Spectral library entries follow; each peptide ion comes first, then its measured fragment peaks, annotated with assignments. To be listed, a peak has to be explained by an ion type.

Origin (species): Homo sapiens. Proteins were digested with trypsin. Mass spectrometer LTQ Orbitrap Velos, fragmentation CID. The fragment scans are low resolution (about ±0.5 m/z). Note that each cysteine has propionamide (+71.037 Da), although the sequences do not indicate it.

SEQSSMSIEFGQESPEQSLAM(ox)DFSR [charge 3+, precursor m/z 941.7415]
524.4	15	y4
632.3	16	b6-H2O
649.1	63	y11++
671.3	18	y5
742.4	35	y6
743.5	18	y6 iso1
849.6	51	y15++
850.4	27	b8
855.6	17	y7
923.1	45	y16++
987.7	100	y17++
1044.4	53	y18++
1087.6	21	y19++
1109.6	25	b10-NH3
1126.7	19	b10
1296.7	26	y11
1311.7	21	b12
1527.7	16	b14
P(correct): 0.99

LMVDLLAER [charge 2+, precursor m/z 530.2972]
227.1	100	b2-H2O
304.3	28	y2
375.2	85	y3
376.3	16	y3 iso1
459.4	30	b4
488.3	78	y4
489.3	33	y4 iso1
544.4	12	a5
572.4	37	b5
573.5	15	b5 iso1
601.4	34	y5
657.4	14	a6
685.6	42	b6
686.7	23	b6 iso1
P(correct): 0.99